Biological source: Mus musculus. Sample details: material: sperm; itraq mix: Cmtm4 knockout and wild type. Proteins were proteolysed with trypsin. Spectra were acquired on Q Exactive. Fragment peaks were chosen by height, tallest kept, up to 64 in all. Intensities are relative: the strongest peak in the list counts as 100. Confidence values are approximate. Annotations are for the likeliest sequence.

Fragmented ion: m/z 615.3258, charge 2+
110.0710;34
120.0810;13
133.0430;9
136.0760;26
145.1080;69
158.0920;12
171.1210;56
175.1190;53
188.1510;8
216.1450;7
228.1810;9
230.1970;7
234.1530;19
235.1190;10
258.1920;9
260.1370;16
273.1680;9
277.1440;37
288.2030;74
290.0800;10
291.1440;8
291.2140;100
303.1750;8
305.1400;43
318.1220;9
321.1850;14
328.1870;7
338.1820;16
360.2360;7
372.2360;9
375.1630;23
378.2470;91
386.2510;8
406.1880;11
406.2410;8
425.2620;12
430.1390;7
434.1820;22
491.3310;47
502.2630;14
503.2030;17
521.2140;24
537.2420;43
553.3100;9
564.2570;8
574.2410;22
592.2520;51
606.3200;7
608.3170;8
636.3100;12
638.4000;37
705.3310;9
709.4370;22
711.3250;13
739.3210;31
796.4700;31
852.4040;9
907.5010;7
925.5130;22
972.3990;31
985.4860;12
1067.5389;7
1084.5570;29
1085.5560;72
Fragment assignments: imm F (120.0810), imm C(cam) (133.0430), cleaved tag (145.1080), a1 (277.1440), y1 (291.2140), b1 (305.1400), y2-H2O (360.2360), y2 (378.2470), a2 (406.1880), b2 (434.1820), y3 (491.3310), b3-H2O (503.2030), b3 (521.2140), a4 (564.2570), b4-H2O (574.2410), b4 (592.2520), prec-H2O²⁺ (606.3200), y4 (638.4000), y5 (709.4370), a5 (711.3250), b5 (739.3210), y6 (796.4700), b6 (852.4040), y7-H2O (907.5010), y7 (925.5130)
Assignment: [+144.1021]-C[+57.0215]ESAFLSK[+144.1021] (confidence 0.99)
Mods: an iTRAQ 4-plex tag on the N-terminus, carbamidomethylation on C1 and an iTRAQ 4-plex tag on K8
Elemental formula: C48[13C]6H88N12[15N]2O16S
Backbone bonds with an ion: 7 of 7
Taxon: Mus musculus
Measured neutral mass: 1228.637 Da